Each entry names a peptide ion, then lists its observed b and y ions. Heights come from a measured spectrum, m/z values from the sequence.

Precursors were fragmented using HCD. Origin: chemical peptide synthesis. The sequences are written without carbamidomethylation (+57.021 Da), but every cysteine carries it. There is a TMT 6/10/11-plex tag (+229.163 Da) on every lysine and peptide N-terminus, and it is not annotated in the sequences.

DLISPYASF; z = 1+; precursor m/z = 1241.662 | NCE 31
253.118; 200 [y2]
345.197; 4399 [b1]
458.281; 9199 [b2]
571.365; 10000 [b3]
584.271; 1000 [y5]
658.397; 9502 [b4]
671.304; 500 [y6]
755.450; 500 [b5]
918.513; 2000 [b6]
989.551; 1600 [b7]
1076.583; 700 [b8]

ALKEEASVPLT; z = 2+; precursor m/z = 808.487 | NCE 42
120.066; 200 [y1]
233.150; 1300 [y2]
301.207; 2100 [b1]
330.202; 1200 [y3]
414.291; 1400 [b2]
515.321; 8999 [b5^2]
550.839; 7300 [b6^2]
594.355; 10000 [b7^2]
643.890; 1000 [b8^2]
771.549; 1700 [b3]
900.592; 1801 [b4]
1029.635; 4099 [b5]
1100.672; 3101 [b6]
1187.704; 2700 [b7]
1286.772; 200 [b8]

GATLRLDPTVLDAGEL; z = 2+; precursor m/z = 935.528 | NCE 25
287.192; 100 [b1]
318.166; 100 [y3]
358.229; 100 [b2]
389.203; 200 [y4]
459.276; 200 [b3]
504.230; 300 [y5]
572.361; 100 [b4]
577.840; 200 [b9^2]
617.314; 500 [y6]
627.374; 900 [b10^2]
683.916; 1300 [b11^2]
716.383; 100 [y7]
728.462; 100 [b5]
741.430; 10000 [b12^2]
776.948; 2900 [b13^2]
805.459; 2000 [b14^2]
841.546; 200 [b6]
869.980; 7598 [b15^2]
914.483; 4500 [y9]
956.573; 6802 [b7]
1154.673; 100 [b9]
1253.741; 400 [b10]
1366.826; 300 [b11]
1481.853; 200 [b12]

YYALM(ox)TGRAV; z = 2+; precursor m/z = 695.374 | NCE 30
189.123; 2200 [y2]
393.234; 10000 [b1]
402.246; 2100 [y4]
503.294; 2000 [y5]
556.297; 5298 [b2]
601.315; 8999 [b8^2]
627.334; 5698 [b3]
636.834; 1899 [b9^2]
740.418; 7798 [b4]
763.413; 2000 [y7]
834.450; 3501 [y8]
887.453; 3401 [b5]
997.514; 5000 [y9]
1045.523; 1600 [b7]

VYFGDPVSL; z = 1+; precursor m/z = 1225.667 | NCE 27
329.239; 1000 [b1]
415.255; 400 [y4]
492.302; 1100 [b2]
639.370; 1100 [b3]
696.392; 500 [b4]
811.419; 10000 [b5]
897.435; 500 [y8]
908.472; 300 [b6]
1007.540; 1300 [b7]
1094.572; 600 [b8]

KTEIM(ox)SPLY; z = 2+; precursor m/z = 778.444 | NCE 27
295.165; 300 [y2]
392.218; 2800 [y3]
465.805; 600 [b4^2]
479.250; 1000 [y4]
539.323; 1899 [b5^2]
582.839; 4299 [b6^2]
587.428; 500 [b1]
626.285; 200 [y5]
631.365; 1000 [b7^2]
687.907; 10000 [b8^2]
817.518; 1000 [b3]
930.602; 1300 [b4]
1077.638; 1700 [b5]
1164.670; 2600 [b6]

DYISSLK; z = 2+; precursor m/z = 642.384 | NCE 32
345.197; 8301 [b1]
376.276; 5698 [y1]
489.360; 2200 [y2]
508.260; 7300 [b2]
576.392; 3401 [y3]
621.345; 6099 [b3]
663.424; 10000 [y4]
708.377; 2900 [b4]
776.508; 3999 [y5]
795.409; 2800 [b5]
908.493; 2200 [b6]
939.571; 5098 [y6]

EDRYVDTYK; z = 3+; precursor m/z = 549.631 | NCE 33
270.173; 100 [y2^2]
315.674; 1400 [b3^2]
359.213; 400 [b1]
376.276; 1600 [y1]
397.206; 400 [b4^2]
446.740; 300 [b5^2]
474.240; 900 [b2]
504.253; 10000 [b6^2]
539.339; 1500 [y2]
554.777; 400 [b7^2]
587.327; 1400 [y7^2]
636.309; 200 [b8^2]
640.387; 3999 [y3]
644.840; 600 [y8^2]
755.414; 1000 [y4]
1007.500; 100 [b6]
1017.545; 200 [y6]